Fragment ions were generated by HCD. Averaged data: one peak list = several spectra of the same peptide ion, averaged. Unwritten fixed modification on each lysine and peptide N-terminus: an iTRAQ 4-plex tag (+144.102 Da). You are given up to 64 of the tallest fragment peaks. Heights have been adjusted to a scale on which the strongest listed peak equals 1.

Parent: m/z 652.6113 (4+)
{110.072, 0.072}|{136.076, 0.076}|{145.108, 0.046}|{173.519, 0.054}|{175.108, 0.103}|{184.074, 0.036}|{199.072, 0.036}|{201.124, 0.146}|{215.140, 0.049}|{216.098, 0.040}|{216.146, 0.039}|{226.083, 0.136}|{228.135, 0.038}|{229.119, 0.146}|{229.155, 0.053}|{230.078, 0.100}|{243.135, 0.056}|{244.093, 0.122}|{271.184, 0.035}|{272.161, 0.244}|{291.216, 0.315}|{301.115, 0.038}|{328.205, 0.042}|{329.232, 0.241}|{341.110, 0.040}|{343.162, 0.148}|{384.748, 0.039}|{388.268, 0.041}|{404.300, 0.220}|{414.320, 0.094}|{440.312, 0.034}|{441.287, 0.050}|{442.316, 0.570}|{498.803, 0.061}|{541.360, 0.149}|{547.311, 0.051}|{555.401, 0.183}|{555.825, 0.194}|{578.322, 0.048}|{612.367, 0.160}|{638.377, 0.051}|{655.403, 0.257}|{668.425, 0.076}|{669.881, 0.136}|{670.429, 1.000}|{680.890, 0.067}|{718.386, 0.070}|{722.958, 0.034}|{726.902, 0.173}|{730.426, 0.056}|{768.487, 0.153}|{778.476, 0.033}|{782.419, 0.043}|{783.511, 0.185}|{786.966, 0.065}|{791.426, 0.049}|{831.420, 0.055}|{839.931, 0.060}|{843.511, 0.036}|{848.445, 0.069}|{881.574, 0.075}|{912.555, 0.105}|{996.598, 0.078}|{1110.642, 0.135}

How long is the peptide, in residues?
Residues: 20.

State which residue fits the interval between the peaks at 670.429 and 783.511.
The match is leucine or isoleucine (L/I): gap 113.082, residue mass 113.084.

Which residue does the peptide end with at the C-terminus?
Lysine (K).

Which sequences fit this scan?
ALIIDLENENDINDLINHLK
Estimated confidence: 0.99
Other candidates: nothing close

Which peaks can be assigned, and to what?
ion	m/z
y1	291.22
y2	404.30
y3	541.36
y3++	271.18
y4	655.40
y4++	328.21
y5	768.49
y5++	384.75
y6	881.57
y6++	441.29
y7	996.60
y7++	498.80
y8	1110.64
y8++	555.83
y9++	612.37
y10++	669.88
y11++	726.90
y12++	791.43
y13++	848.45
b1	216.15
b2	329.23
b3	442.32
b4	555.40
b5	670.43
b6	783.51
b7	912.56
y4-NH3	638.38
y8-NH3++	547.31
y11-NH3++	718.39
y12-H2O++	782.42
y13-NH3++	839.93
a3	414.32
int. ID-CO	201.12
int. LE-CO	215.14
int. EN-CO	216.10
int. EN-H2O	226.08
int. IN	228.14
int. ID	229.12
int. ND	230.08
int. LE	243.14
int. EN	244.09
int. NDI	343.16
imm. H	110.07
whole tag	145.11

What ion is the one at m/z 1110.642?
Ion y8 is the peak at m/z 1110.642: the last 8 residues (NDLINHLK), charge 1+.

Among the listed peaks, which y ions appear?
y1, y2, y3, y4, y5, y6, y7, y8, y9, y10, y11, y12 and y13.